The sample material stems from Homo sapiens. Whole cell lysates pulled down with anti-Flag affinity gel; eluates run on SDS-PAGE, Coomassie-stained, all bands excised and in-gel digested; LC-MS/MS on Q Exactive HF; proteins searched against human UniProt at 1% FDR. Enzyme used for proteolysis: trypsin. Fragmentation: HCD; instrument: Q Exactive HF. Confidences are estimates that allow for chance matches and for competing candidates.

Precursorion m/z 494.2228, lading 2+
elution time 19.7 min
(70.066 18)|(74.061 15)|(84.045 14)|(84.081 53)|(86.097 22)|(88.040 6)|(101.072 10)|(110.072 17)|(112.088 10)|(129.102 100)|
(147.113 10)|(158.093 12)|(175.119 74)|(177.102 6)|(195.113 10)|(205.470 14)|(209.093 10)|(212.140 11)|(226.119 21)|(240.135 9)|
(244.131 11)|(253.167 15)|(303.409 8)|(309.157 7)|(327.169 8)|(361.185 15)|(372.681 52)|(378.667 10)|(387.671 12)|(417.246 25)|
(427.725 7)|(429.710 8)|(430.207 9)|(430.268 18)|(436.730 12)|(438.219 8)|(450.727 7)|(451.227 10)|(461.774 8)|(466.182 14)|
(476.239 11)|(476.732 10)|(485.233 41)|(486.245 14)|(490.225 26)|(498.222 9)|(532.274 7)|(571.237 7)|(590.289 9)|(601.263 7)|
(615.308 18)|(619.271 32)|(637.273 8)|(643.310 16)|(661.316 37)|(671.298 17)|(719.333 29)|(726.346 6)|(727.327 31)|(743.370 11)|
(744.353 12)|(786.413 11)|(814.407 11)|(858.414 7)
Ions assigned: 84.045 a1 | 84.081 imm(K-NH3) | 88.040 imm(D) | 101.072 imm(Q) | 112.088 imm(R-NH3) | 158.093 y1-NH3 | 175.119 y1 | 361.185 y3 | 490.225 y4 | 498.222 b4 | 601.263 y5-H2O | 619.271 y5
Best match: [Gln->pyro-Glu]-QEKEEADR (very strong)
Modified residues: cyclisation to pyroglutamate on the N-terminus
Elemental formula: C39H62N12O18
Calculated mass: 986.4305 Da
Share of listed intensity explained: 25%
Neutral mass: 986.431 Da
Order not shown by the fragments: Q1-K3, A6-D7